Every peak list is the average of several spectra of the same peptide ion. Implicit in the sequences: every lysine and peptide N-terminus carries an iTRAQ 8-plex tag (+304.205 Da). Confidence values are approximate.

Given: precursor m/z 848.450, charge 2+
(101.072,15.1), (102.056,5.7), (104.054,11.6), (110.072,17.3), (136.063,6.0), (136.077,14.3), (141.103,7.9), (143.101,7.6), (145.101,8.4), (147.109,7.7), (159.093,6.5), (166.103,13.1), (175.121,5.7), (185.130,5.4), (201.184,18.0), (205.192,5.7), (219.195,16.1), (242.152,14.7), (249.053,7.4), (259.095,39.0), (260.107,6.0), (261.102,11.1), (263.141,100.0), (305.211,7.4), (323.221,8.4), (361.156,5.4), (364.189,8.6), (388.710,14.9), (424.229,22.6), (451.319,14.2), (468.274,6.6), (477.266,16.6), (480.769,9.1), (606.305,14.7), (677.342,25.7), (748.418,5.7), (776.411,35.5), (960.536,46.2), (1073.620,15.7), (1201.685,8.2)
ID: GDEAVALLQMTPF (0.99)
Monoisotopic mass: 1694.8856 Da; Share of listed intensity explained: 57%; Organism: Escherichia coli
Marked peaks: immonium Q 101.072 | immonium E 102.056 | immonium M 104.054 | int(AL) 185.130 | int(LQ) 242.152 | int(QM) 260.107 | y2 263.141 | tag ion 305.211 | int(QMT) 361.156 | y3 364.189 | b2 477.266 | b3 606.305 | b4 677.342 | a5 748.418 | b5 776.411 | b7 960.536 | b8 1073.620 | b9 1201.685

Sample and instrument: Species of origin: Escherichia coli. Peptides were fragmented with HCD.